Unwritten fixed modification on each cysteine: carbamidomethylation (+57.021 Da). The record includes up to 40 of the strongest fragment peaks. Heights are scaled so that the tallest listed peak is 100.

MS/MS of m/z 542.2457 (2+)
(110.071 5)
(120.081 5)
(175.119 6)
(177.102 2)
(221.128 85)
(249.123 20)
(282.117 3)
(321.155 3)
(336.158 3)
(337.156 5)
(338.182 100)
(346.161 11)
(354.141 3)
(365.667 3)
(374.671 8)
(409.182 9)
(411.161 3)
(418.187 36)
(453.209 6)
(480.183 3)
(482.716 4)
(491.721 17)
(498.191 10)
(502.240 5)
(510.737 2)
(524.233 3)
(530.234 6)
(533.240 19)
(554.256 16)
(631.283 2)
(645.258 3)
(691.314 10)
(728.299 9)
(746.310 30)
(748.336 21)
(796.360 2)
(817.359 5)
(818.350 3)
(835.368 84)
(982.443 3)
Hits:
  TFSGHTDYR (confidence 0.99)
PTMs: none
Formula: C47H66N14O16
Share of listed intensity explained: 96%
Cleavages seen: 8 of 8
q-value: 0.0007
Order not fixed by the main ion series: none
Peaks accounted for: y2 338.182; a2 221.128; y7 835.368; y7++ 418.187; b7 746.310; y6 748.336; b2 249.123; p-H2O++ 533.240; y8++ 491.721; y4 554.256; y5++ 346.161; y5 691.314; b7-H2O 728.299; y7-H2O++ 409.182; y6++ 374.671; y1 175.119; b5 530.234; y3 453.209; a5 502.240; imm(F) 120.081; y5-H2O++ 337.156; y7-H2O 817.359; imm(H) 110.071; y8-H2O++ 482.716; internal HTD 354.141; internal GHTD 411.161; y2-NH3 321.155; y6-H2O++ 365.667; internal SGH 282.117; y7-H2O M+1 818.350; y8 982.443; b3 336.158; b6 631.283

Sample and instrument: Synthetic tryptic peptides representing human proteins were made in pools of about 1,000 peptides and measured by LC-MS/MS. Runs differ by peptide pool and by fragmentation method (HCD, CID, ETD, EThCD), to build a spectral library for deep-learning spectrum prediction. Measured on Orbitrap Fusion ETD (HCD). The sample consists of synthetic peptides.